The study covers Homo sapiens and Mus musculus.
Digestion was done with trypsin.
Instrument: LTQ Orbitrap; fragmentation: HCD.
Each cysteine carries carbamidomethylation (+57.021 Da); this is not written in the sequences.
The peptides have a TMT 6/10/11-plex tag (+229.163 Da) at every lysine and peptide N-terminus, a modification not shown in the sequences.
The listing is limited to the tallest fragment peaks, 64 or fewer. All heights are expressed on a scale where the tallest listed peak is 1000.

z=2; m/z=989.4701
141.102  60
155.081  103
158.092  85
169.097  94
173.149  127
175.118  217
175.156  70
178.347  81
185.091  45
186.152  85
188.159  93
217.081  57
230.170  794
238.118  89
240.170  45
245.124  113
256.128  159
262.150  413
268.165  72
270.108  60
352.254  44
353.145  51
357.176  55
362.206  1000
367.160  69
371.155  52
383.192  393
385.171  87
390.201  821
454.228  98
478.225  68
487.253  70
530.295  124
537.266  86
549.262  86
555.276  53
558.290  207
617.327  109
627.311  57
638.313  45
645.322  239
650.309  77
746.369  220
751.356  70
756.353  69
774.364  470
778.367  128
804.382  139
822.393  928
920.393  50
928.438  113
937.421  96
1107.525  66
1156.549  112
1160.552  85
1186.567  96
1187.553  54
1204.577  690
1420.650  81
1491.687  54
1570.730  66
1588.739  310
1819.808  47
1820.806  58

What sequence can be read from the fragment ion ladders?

Precursor at m/z 989.4701 and 2+, hence neutral mass 1976.926 Da.

The y-ion series, read from the C-terminus, with a start of 19.018 (water plus a proton):
y1 175.118: +156.100 = R
y2 262.150: +87.032 = S
y4 478.225: +216.075 = a gap that fits D + T, or E + S (order open)
y5 549.262: +71.037 = A
y6 650.309: +101.047 = T
y7 751.356: +101.047 = T
y8 822.393: +71.037 = A
y9 937.421: +115.028 = D
y11 1107.525: +170.104 = a gap that fits A + V, or G + L/I (order open)
y12 1204.577: +97.052 = P
y14 1420.650: +216.073 = a gap that fits D + T, or E + S (order open)
y15 1491.687: +71.037 = A
y16 1588.739: +97.052 = P
Interval from the last y ion to the full peptide (MH+): 389.19 = C(+57.02) with the terminal +229.16

b series | from N-terminus | start H+ (1.007):
b1 390.201: +389.194 = C(+57.02) with the terminal +229.16
b2 487.253: +97.052 = P
b3 558.290: +71.037 = A
b4 645.322: +87.032 = S
b5 774.364: +129.042 = E
b7 928.438: +154.074 = a gap that fits G + P (order open)
b9 1156.549: +228.111 = a gap that fits D + L/I, or E + V, or M + P (order open)

Across the two ladders, b 928.438 to the complement of y 1107.525: 57.02 = G
Across the two ladders, b 928.438 to the complement of y 937.421: 113.08 = L/I

These steps get as far as CPASEPGLDATTA[216.075 Da]SR, leaving the gaps open. Each L may be isoleucine.

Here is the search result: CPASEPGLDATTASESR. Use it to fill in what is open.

- SE: calculated 216.075, observed 216.075
The peptide's calculated mass is 1976.931 Da.

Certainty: 99%
Ions assigned:
ion	m/z
PA-CO internal	141.102
PG internal	155.081
y1-NH3	158.092
PA internal	169.097
y1	175.118
SE internal	217.081
intact tag	230.170
PAS-H2O internal	238.118
y2-NH3	245.124
PAS internal	256.128
y2	262.150
PGL internal	268.165
GLDA internal	357.176
a1	362.206
SEPG internal	371.155
PGLD internal	383.192
PASE internal	385.171
b1	390.201
PGLDA internal	454.228
y4	478.225
b2	487.253
a3	530.295
y5	549.262
PGLDAT internal	555.276
b3	558.290
a4	617.327
b4-H2O	627.311
b4	645.322
y6	650.309
a5	746.369
y7	751.356
b5-H2O	756.353
b5	774.364
y8-H2O	804.382
y8	822.393
y9-NH3	920.393
b7	928.438
y9	937.421
y11	1107.525
b9	1156.549
y12-H2O	1186.567
y12-NH3	1187.553
y12	1204.577
y14	1420.650
y15	1491.687
y16-H2O	1570.730
y16	1588.739